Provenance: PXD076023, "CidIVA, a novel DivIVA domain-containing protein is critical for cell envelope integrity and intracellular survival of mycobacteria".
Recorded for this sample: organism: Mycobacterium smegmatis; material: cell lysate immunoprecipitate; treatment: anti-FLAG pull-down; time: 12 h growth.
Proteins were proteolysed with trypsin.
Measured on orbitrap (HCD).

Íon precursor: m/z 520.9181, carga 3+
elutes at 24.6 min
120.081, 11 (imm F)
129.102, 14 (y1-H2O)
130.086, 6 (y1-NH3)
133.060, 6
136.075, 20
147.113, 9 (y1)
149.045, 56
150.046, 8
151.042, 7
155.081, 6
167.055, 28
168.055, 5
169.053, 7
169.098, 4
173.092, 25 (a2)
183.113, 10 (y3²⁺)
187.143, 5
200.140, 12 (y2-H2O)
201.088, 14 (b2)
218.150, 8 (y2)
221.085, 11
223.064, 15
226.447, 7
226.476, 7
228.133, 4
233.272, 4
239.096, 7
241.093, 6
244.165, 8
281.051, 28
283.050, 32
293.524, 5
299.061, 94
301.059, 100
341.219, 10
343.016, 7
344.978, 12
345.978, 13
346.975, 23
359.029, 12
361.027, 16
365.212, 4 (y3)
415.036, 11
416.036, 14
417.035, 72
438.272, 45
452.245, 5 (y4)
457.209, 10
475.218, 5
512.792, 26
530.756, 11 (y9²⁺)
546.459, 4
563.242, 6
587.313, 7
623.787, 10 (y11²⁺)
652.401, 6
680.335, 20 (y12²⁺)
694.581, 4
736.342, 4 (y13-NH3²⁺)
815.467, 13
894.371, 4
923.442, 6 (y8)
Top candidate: AEIGEHDENISFAK as its M+1 isotope (confidence 90%)
Mods: none; Chemical formula: C67H102N18O25; Share of listed intensity explained: 17%; Cleavages seen: 8 of 13; Neutral mass: 1559.732 Da (M+1 peak)